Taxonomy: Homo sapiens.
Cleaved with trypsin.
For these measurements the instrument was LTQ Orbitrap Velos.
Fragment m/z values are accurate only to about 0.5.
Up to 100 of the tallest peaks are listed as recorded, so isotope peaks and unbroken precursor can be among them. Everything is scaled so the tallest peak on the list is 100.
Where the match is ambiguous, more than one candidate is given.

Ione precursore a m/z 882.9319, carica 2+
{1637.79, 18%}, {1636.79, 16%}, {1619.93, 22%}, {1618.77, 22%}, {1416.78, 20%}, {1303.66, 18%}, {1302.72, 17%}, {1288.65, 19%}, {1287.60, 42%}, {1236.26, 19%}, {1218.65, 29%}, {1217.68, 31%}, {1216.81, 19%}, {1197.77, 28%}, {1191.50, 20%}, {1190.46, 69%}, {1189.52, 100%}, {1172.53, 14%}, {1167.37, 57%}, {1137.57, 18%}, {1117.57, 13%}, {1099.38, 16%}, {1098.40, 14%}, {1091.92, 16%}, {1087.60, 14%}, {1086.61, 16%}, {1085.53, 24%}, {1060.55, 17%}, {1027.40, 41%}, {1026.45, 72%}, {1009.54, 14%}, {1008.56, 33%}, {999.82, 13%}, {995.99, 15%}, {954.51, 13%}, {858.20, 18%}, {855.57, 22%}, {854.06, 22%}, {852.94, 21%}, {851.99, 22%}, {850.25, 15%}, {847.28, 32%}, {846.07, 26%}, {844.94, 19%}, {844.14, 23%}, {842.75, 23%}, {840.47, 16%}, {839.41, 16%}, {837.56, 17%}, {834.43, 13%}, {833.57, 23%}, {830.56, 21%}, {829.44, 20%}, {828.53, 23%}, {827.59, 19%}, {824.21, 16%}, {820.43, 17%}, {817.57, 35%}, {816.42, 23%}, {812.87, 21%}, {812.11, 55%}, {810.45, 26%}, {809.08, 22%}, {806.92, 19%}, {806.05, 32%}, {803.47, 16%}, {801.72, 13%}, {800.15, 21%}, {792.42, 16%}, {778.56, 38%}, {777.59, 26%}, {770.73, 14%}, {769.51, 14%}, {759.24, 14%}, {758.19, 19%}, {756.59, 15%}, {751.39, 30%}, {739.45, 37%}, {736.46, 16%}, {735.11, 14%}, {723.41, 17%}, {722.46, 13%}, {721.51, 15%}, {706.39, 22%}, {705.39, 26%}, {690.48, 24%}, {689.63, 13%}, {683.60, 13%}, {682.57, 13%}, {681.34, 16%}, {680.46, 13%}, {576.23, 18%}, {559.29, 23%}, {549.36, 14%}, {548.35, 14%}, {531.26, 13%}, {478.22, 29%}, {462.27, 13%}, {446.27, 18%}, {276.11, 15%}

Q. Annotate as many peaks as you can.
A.
y2 276.11
y4 462.27
y5 549.36
y6 680.46
y7 751.39
y9 1026.45
y10 1189.52
y11 1302.72
y12 1416.78
y14 1636.79
b5 576.23
b6 739.45
b9 1085.53
b11 1303.66
b14 1618.77
y5-H2O 531.26
y10-NH3 1172.53
b4-NH3 446.27
b5-NH3 559.29
a5 548.35
y9 isotope 1027.40
b9 isotope 1086.61
y10 isotope 1190.46
b14 isotope 1619.93
y14 isotope 1637.79

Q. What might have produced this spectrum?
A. KGYNIYFQAMSSVEK - 99%

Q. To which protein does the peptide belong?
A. Receptor-type tyrosine-protein phosphatase kappa (PTPRK, Q15262), residues 705 to 719.

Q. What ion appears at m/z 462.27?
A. The annotation at m/z 462.27 is y4, which stands for the last 4 residues (SVEK), charge 1+.

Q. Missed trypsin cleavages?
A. After K1; 1 in total.